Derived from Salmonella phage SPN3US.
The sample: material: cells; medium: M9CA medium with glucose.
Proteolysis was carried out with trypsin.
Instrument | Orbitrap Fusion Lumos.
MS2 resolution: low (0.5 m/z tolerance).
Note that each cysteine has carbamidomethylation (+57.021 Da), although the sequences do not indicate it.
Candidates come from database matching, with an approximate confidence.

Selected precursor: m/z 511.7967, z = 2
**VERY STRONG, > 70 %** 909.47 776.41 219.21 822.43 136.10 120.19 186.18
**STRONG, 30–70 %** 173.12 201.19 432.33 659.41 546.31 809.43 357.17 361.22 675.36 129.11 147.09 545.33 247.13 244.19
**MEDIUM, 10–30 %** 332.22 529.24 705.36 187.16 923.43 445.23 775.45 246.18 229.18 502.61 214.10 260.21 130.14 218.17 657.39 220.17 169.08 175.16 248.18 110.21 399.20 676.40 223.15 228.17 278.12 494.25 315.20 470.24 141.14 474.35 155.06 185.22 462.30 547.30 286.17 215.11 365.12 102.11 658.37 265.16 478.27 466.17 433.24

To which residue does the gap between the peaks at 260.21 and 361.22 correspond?
The observed gap, 101.01, agrees with the residue mass of threonine (T), 101.05.

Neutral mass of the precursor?
1021.579 Da; that is (m/z − 1.00728) times 2.

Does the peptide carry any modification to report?
No reportable modification.

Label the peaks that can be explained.
y1-H2O 129.11
Y immonium 136.10
y1 147.09
a2 173.12
b2 201.19
y2 260.21
y3 361.22
y4 432.33
y4 iso1 433.24
b4 478.27
y5 545.33
y6 659.41
y7 822.43
y8 909.47

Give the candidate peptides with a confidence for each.
* LSYNIATLK (firm)

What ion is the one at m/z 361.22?
The m/z 361.22 peak is y3, meaning the last 3 residues (TLK), charge 1+.

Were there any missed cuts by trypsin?
Zero missed sites.

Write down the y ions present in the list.
y1, y2, y3, y4, y5, y6, y7 and y8.